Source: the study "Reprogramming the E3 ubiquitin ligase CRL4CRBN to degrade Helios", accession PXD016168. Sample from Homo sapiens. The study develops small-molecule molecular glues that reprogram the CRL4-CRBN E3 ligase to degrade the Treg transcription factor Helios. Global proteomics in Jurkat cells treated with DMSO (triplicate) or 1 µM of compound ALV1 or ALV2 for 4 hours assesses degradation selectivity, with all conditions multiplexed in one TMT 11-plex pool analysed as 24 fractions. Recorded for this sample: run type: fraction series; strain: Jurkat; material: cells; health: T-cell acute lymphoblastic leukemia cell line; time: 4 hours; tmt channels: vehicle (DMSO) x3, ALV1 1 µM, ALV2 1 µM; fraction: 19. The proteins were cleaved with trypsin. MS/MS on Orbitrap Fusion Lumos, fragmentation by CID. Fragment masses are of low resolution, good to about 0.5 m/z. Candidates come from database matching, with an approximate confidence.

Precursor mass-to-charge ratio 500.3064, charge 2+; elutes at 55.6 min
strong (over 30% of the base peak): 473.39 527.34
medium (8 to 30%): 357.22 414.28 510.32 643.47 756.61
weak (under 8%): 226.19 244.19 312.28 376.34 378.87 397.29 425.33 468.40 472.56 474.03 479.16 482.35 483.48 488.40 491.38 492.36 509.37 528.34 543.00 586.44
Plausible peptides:
- NELGLPK[TMT6plex] (90%)
- NEIGLPK[TMT6plex] (10%)
These differ only by I and L, which have the same mass.
Modifications: a TMT 6/10/11-plex tag on K7 | Molecular formula: C42[13C]4H79N10[15N]O13 | Theoretical neutral mass: 998.5963 Da | Error: +1.9 ppm | Intensity explained: 88% | Neutral mass: 998.598 Da
Peak identities under the best match: b2 244.19; b3 357.22; y1 376.34; y5²⁺ 378.87; b4 414.28; y2 473.39; prec-H2O²⁺ 491.38; b5-H2O 509.37; b5-NH3 510.32; b5 527.34; b5 M+1 528.34; y3 586.44; y4 643.47; y5 756.61